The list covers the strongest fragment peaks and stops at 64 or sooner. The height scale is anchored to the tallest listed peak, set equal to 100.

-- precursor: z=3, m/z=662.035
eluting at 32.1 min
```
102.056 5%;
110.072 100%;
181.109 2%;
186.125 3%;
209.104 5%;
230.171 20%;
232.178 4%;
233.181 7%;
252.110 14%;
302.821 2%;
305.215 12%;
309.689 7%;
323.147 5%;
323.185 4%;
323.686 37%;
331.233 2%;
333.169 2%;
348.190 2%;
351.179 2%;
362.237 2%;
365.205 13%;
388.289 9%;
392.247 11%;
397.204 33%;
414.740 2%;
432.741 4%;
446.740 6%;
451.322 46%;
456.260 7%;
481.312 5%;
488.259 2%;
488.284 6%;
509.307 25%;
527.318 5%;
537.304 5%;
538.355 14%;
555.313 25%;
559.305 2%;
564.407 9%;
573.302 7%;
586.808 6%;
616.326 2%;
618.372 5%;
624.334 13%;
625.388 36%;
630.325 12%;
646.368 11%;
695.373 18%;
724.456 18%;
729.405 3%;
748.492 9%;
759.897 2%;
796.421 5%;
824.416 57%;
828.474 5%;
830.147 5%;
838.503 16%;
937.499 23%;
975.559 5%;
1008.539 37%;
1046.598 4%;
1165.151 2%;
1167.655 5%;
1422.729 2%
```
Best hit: [TMTpro]-GFHM[Oxidation]VTNESPLK[TMTpro]
Certainty: high
Chemical formula: C76[13C]14H144N18[15N]4O25S; Organism: Mus musculus; Observed mass: 1983.083 Da; Residues the ladder does not order: T6-E8
Ion assignments: 451.322 y1, 564.407 y2, 331.233 y3²⁺, 748.492 y4, 362.237 b1, 509.307 b2, 646.368 b3, 323.686 b3²⁺, 397.204 b4²⁺, 446.740 b5²⁺, 729.405 b4-CH4SO, 828.474 b5-CH4SO, 488.259 b6-H2O²⁺, 481.312 a2, 618.372 a3, 102.056 imm(E), 110.072 imm(H), 305.215 cleaved tag

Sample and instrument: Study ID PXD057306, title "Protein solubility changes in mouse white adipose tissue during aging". The sample material stems from Mus musculus. Sample details: run type: fraction series; material: white adipose tissue; fraction: basic pH reverse phase fraction 34. Digestion was done with trypsin. Fragment spectra were generated by HCD and measured on Q Exactive HF.